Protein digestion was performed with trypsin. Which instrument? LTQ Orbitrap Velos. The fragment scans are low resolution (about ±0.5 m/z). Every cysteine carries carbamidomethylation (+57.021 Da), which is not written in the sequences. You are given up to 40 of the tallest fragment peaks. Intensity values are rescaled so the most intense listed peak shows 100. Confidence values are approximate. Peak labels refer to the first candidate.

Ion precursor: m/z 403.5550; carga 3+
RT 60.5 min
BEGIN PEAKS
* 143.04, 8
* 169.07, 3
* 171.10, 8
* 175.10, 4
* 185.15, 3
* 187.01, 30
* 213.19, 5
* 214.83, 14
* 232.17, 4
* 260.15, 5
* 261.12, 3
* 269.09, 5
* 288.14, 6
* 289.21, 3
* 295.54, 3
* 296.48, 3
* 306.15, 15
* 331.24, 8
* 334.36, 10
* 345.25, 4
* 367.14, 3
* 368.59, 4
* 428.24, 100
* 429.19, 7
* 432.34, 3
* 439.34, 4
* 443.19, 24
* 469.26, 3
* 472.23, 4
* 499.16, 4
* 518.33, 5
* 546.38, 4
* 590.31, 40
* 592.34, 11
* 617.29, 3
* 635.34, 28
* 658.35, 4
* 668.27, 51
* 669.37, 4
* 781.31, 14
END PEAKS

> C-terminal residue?
Arginine [R].

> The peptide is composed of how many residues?
The peptide is 11 residues long.

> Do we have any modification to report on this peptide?
No.

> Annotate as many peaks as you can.
y(1) +R	175.10
y(2) +G	232.17
y(3) +V	331.24
y(4) +P	428.24
y(4)²⁺	214.83
b(4)	439.34
b(6) +ND	668.27
b(6)²⁺	334.36
b(7) +L	781.31
y(4)+i	429.19
b(6)+i	669.37

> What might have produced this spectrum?
HSTINDLPVGR 98%

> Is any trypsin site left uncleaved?
There are none.

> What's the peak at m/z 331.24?
The identity of the m/z 331.24 peak is y(3): the last 3 residues (VGR), charge 1+.